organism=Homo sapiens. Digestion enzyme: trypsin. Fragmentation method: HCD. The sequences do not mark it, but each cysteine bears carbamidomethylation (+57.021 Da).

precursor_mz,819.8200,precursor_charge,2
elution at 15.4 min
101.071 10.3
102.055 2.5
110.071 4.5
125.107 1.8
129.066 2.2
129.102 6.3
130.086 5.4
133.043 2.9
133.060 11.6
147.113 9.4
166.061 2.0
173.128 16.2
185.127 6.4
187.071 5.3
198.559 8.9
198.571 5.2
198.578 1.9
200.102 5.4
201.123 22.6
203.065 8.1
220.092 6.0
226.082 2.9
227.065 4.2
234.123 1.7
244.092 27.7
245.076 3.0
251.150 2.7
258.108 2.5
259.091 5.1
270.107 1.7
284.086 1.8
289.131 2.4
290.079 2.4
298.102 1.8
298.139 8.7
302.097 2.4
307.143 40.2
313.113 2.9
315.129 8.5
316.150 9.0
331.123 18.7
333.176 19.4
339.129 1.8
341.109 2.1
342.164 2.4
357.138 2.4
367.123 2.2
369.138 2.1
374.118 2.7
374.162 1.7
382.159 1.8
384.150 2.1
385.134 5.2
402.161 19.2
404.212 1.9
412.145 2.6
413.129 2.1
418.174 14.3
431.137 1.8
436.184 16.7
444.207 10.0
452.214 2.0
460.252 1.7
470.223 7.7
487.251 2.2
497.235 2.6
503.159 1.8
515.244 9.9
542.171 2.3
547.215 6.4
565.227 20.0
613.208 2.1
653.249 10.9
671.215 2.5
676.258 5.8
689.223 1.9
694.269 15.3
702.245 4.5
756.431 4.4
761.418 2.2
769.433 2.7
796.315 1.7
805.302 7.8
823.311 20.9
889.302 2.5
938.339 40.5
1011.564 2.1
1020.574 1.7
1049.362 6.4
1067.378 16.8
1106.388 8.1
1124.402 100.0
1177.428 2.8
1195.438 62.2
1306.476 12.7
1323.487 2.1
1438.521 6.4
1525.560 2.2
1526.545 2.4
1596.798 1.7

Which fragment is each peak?
| m/z | ion |
|---|---|
| 147.113 | y1 |
| 307.143 | y2 |
| 436.184 | y3 |
| 565.227 | y4 |
| 694.269 | y5 |
| 823.311 | y6 |
| 938.339 | y7 |
| 1067.378 | y8 |
| 1124.402 | y9 |
| 1195.438 | y10 |
| 1323.487 | y11 |
| 1438.521 | y12 |
| 1525.560 | y13 |
| 201.123 | b2 |
| 316.150 | b3 |
| 444.207 | b4 |
| 515.244 | b5 |
| 129.102 | y1-H2O |
| 130.086 | y1-NH3 |
| 289.131 | y2-H2O |
| 418.174 | y3-H2O |
| 547.215 | y4-H2O |
| 676.258 | y5-H2O |
| 805.302 | y6-H2O |
| 1049.362 | y8-H2O |
| 1106.388 | y9-H2O |
| 1177.428 | y10-H2O |
| 1306.476 | y11-NH3 |
| 653.249 | y11-H2O(2+) |
| 298.139 | b3-H2O |
| 497.235 | b5-H2O |
| 173.128 | a2 |
| 487.251 | a5 |
| 129.066 | int(AG) |
| 187.071 | int(GE) |
| 200.102 | int(QA) |
| 203.065 | int(SD) |
| 227.065 | int(ED-H2O) |
| 244.092 | int(DQ) |
| 245.076 | int(ED) |
| 258.108 | int(AGE) |
| 259.091 | int(EE) |
| 284.086 | int(GED-H2O) |
| 290.079 | int(EC) |
| 302.097 | int(GED) |
| 313.113 | int(SDQ-H2O) |
| 315.129 | int(DQA) |
| 331.123 | int(SDQ) |
| 374.118 | int(EDE) |
| 402.161 | int(SDQA) |
| 431.137 | int(GEDE) |
| 503.159 | int(EDEE) |
| 101.071 | immonium Q |
| 102.055 | immonium E |
| 133.043 | immonium C(cam) |

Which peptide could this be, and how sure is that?
1. LSDQAGEDEEEECK (prob. 0.99)

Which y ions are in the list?
y1, y2, y3, y4, y5, y6, y7, y8, y9, y10, y11, y12 and y13.